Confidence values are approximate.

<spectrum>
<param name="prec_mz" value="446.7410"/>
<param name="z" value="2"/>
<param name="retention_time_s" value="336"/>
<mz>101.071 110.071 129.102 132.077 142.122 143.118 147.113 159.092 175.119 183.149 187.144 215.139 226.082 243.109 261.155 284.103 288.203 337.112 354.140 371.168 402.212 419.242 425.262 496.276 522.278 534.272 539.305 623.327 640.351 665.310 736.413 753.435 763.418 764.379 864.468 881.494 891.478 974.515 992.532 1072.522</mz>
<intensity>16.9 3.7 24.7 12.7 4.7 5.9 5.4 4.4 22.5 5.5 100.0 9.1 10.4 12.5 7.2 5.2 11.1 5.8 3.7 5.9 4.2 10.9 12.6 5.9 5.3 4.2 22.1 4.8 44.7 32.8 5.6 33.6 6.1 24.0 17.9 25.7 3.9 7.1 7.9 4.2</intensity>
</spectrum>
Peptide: KVMDMIR
Chance of being right: 0.99
Chemical formula: C37H69N11O10S2; Mass error: +0.5 ppm; Share of listed intensity explained: 20%; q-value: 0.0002; Observed mass: 891.467 Da
Explained peaks: 175.119 y1 | 288.203 y2 | 402.212 y3-NH3 | 419.242 y3 | 534.272 y4 | 665.310 y5 | 764.379 y6

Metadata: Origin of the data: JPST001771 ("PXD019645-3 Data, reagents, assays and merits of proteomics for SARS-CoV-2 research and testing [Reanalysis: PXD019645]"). Recorded for this sample: material: cells. Digestion of the proteins employed trypsin. Instrument | Orbitrap Fusion Lumos.